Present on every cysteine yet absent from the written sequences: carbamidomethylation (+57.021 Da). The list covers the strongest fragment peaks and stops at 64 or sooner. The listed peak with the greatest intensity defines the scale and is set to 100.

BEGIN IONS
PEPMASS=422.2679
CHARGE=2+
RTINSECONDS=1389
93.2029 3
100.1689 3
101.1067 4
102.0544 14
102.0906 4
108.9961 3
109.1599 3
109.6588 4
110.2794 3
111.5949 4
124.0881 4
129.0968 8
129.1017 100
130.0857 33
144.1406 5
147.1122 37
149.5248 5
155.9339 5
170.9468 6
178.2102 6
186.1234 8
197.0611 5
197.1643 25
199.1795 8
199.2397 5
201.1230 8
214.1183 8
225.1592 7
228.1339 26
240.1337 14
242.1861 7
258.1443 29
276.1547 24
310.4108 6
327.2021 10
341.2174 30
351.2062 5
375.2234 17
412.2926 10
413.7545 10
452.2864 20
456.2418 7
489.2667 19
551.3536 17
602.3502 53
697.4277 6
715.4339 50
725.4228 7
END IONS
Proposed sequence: KILNVEK
How sure: favoured
Next best: KLLNVEK (outside chance)
Observed mass: 842.521 Da
Interpreted peaks (best match):
101.1067 a1
102.0544 E immonium
129.1017 y1-H2O
130.0857 y1-NH3
147.1122 y1
186.1234 int. NV-CO
214.1183 int. NV
225.1592 b2-NH3
228.1339 int. LN
242.1861 b2
258.1443 y2-H2O
276.1547 y2
327.2021 int. LNV
341.2174 int. ILN
375.2234 y3
413.7545 precursor-NH3 2+
452.2864 b4-NH3
456.2418 int. LNVE
489.2667 y4
551.3536 b5-NH3
602.3502 y5
697.4277 b6
715.4339 y6

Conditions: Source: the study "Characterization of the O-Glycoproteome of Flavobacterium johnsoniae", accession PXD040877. The biological source of the sample is Flavobacterium johnsoniae UW101. Digestion protease: trypsin. The spectra were recorded on Orbitrap Fusion Lumos.